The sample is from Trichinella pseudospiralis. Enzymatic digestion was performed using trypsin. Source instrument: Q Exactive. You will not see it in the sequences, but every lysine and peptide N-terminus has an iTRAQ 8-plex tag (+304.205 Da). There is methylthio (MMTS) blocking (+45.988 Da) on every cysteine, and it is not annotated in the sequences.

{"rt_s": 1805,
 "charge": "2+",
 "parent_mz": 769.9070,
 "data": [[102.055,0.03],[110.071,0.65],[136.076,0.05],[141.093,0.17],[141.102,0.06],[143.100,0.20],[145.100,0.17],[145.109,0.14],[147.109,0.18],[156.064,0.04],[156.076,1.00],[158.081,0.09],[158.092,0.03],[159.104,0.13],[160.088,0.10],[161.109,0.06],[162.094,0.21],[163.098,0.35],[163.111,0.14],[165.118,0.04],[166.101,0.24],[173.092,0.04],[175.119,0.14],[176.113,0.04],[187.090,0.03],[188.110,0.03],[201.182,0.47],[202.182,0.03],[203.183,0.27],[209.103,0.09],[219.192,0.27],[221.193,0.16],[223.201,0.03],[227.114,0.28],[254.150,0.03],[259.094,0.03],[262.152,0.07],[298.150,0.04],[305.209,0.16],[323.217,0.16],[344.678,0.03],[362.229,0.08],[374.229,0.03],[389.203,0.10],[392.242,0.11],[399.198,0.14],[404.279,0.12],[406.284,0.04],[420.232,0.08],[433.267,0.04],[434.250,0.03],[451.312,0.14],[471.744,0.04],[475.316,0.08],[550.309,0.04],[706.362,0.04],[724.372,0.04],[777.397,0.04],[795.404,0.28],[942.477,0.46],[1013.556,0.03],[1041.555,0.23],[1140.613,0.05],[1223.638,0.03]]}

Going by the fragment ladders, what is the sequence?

The precursor sits at m/z 769.9070 with charge 2+, so the neutral mass is 1537.799 Da.

Take water plus a proton (19.018) as the start and read the y series from the C-terminus:
y1 156.076: +137.058 = H
y2 227.114: +71.038 = A
y3 298.150: +71.036 = A
y4 399.198: +101.048 = T
Whole peptide (MH+) minus the last y ion: 1139.61 = an unread stretch

The b series goes from the N-terminus, and its starting value is a proton (1.007):
b1 392.242: +391.235 = S with the terminal +304.21
b3 550.309: +158.067 = tentatively A + S, or G + T, order unknown
b5 724.372: +174.063 = possibly S + S
b6 795.404: +71.032 = A
b7 942.477: +147.073 = F
b8 1041.555: +99.078 = V
b9 1140.613: +99.058 = V

Result: S[gap 158.067][gap 174.063]AFVVTAAH, incomplete where a mass is shown.

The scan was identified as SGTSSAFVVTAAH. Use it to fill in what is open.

158.067 Da is GT, whose residues add up to 158.069.
174.063 Da is SS, whose residues add up to 174.064.
Calculated mass 1537.804 Da; observed 1537.799 Da.

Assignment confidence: near certain
Marked peaks:
* 110.071 = immonium H
* 156.076 = y1
* 209.103 = y2-H2O
* 227.114 = y2
* 298.150 = y3
* 305.209 = intact tag
* 392.242 = b1
* 399.198 = y4
* 550.309 = b3
* 706.362 = b5-H2O
* 724.372 = b5
* 777.397 = b6-H2O
* 795.404 = b6
* 942.477 = b7
* 1013.556 = a8
* 1041.555 = b8
* 1140.613 = b9
* 1223.638 = b10-H2O